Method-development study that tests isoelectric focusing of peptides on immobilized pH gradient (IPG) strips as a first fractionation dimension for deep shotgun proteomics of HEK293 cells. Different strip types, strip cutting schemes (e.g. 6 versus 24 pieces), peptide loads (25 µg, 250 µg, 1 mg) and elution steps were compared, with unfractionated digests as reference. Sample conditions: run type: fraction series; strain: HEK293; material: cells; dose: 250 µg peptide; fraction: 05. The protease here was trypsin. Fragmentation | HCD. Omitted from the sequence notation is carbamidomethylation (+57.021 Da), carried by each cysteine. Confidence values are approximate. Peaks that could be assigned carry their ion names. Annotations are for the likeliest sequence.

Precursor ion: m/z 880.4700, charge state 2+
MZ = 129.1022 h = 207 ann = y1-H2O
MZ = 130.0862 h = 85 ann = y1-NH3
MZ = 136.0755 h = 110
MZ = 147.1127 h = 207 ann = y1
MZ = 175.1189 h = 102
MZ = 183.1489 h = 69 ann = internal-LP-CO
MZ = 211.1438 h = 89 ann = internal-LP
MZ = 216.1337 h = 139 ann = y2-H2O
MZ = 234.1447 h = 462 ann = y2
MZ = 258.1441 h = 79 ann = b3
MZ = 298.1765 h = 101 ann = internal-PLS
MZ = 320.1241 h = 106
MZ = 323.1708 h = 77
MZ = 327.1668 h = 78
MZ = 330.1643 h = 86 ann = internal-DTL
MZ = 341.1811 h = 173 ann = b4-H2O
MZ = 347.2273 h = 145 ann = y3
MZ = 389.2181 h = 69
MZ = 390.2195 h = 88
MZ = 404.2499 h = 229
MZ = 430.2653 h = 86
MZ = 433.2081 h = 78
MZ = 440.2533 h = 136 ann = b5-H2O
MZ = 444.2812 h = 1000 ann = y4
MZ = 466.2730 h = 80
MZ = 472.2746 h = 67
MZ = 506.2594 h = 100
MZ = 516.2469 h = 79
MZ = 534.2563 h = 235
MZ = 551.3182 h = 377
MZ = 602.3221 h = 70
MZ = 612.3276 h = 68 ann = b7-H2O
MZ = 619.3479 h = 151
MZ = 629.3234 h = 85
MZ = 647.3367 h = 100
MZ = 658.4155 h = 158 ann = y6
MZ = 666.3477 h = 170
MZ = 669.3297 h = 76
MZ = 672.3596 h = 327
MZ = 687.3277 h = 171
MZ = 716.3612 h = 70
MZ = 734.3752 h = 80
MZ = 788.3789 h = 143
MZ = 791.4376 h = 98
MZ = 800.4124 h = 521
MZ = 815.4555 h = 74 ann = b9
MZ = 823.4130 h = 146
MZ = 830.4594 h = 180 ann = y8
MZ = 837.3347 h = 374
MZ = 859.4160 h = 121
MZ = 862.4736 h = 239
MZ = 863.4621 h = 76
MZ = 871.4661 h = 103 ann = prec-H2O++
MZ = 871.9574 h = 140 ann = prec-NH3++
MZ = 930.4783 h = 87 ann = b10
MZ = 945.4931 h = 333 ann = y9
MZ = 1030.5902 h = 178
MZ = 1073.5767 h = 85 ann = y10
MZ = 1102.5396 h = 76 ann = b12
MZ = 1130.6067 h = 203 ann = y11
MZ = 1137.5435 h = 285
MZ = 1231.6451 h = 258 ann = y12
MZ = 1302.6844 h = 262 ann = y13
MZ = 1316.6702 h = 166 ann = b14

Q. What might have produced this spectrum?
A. LGSTVATGKN[Deamidated]GDTLPLSK
Confidence in the match: very strong

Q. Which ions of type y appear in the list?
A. y1, y2, y3, y4, y6, y8, y9, y10, y11, y12 and y13.

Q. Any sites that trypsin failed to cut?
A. Yes: after K9 (1 in all).

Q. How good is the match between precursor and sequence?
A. The theoretical value, m/z 880.4754, yields a relative error of -6.2 ppm.